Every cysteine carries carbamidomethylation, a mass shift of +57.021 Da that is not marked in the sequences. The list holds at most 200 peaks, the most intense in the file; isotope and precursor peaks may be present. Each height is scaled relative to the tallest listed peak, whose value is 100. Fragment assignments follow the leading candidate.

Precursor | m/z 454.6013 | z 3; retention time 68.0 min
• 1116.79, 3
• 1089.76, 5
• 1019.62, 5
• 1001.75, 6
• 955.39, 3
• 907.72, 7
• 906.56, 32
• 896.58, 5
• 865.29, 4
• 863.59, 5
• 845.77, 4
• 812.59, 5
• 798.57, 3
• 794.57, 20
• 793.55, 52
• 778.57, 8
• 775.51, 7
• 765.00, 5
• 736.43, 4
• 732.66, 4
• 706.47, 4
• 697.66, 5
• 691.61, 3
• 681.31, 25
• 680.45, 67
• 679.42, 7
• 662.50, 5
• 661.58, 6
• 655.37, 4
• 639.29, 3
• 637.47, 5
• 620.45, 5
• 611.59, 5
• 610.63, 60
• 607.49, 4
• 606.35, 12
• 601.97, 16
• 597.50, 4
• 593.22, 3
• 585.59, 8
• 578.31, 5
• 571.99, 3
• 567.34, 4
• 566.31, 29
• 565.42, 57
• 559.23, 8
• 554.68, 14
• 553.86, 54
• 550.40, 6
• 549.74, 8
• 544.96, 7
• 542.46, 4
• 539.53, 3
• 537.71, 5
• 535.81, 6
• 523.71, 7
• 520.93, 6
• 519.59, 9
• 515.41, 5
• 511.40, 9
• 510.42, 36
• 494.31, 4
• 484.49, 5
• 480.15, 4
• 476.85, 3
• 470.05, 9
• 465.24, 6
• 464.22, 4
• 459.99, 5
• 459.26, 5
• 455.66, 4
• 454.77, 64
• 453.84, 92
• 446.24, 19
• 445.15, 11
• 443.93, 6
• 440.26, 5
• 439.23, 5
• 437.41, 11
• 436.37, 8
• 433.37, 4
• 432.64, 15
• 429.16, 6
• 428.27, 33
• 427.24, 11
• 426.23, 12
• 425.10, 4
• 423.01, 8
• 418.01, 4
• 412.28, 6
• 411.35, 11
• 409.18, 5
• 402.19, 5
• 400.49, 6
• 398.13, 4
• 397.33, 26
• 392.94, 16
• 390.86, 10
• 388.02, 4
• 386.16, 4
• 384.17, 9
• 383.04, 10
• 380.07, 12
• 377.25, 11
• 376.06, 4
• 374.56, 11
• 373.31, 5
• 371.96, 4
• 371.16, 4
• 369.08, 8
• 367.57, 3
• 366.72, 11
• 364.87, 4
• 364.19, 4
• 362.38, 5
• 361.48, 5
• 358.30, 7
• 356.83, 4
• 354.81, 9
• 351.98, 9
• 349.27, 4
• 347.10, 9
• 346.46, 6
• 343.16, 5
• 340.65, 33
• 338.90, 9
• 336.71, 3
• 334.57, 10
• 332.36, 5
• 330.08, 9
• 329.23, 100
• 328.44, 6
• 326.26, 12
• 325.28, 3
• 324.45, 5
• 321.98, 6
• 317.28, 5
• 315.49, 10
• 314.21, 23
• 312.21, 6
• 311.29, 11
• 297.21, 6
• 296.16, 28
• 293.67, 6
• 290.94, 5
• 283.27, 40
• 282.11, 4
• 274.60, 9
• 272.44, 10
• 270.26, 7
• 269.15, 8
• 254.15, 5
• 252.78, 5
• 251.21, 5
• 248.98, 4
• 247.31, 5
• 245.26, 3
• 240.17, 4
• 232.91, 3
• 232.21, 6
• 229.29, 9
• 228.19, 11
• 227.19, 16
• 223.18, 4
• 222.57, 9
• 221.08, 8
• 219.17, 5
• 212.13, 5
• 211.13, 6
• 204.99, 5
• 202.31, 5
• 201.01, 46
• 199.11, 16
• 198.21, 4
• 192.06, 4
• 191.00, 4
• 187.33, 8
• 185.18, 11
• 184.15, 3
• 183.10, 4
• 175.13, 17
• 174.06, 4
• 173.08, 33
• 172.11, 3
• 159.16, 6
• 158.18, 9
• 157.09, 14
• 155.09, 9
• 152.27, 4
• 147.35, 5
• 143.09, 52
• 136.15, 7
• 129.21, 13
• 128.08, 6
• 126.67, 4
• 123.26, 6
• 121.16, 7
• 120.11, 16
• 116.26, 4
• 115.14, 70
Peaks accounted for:
- 175.13: y_1
- 232.21: y_2
- 329.23: y_3
- 428.27: y_4
- 565.42: y_5
- 283.27: y_5(2+)
- 680.45: y_6
- 793.55: y_7
- 397.33: y_7(2+)
- 906.56: y_8
- 1019.62: y_9
- 510.42: y_9(2+)
- 553.86: y_10(2+)
- 610.63: y_11(2+)
- 143.09: b_2
- 343.16: b_4
- 585.59: b_12-H2O(2+)
- 115.14: a_2
- 340.65: y_6(2+) or y_9(3+)
- 429.16: y_4 iso1
- 681.31: y_6 iso1
- 794.57: y_7 iso1
- 907.72: y_8 iso1
Best hit: AALSLLLDHVPGR [0.99]
Theoretical neutral mass: 1360.7827 Da; Intensity explained: 36%; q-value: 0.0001; Residues the ladder does not order: none

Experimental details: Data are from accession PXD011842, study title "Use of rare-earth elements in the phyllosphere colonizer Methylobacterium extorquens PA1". Sample organism: Methylorubrum extorquens PA1. The sample: strain: PA1; material: bacterial cells; setting: in planta (Arabidopsis thaliana phyllosphere). The enzyme used for digestion was trypsin. Spectra were recorded on Orbitrap Fusion using HCD fragmentation. Fragment masses are of low resolution, good to about 0.5 m/z.